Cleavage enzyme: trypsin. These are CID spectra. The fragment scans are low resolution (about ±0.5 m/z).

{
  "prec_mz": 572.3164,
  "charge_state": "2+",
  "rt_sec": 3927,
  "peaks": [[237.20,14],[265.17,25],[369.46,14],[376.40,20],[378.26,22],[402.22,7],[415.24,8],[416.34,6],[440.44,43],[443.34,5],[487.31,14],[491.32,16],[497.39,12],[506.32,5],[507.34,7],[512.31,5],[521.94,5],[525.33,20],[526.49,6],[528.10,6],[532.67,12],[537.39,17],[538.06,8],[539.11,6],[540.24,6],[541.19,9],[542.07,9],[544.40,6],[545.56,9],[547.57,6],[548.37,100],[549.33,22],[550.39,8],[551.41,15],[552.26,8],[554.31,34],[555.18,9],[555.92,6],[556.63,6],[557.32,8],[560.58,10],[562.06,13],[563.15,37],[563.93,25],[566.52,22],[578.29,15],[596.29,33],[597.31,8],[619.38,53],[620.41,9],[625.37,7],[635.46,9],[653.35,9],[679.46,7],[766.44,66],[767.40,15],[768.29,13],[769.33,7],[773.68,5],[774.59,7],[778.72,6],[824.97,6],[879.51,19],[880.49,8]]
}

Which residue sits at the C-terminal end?
Lysine, K.

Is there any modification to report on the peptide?
Yes, modified as follows: a TMT 6/10/11-plex tag on K8.

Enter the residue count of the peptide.
8 residues long.

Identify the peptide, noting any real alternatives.
TYIFAGDK(tmt)
Probability correct: 0.99

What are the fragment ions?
{"a2": 237.20, "b2": 265.17, "y1": 376.40, "b3": 378.26, "y6^2": 440.44, "y2": 491.32, "b4-H2O": 507.34, "y7^2": 521.94, "b4": 525.33, "b4 13C": 526.49, "y3": 548.37, "y3 13C": 549.33, "precursor-H2O^2": 563.15, "b5-H2O": 578.29, "b5": 596.29, "b5 13C": 597.31, "y4": 619.38, "y4 13C": 620.41, "a6": 625.37, "b6": 653.35, "y5": 766.44, "y5 13C": 767.40, "y6": 879.51, "y6 13C": 880.49}

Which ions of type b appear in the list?
b2, b3, b4, b5 and b6.

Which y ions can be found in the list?
y1, y2, y3, y4, y5, y6 and y7.

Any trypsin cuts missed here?
No, none.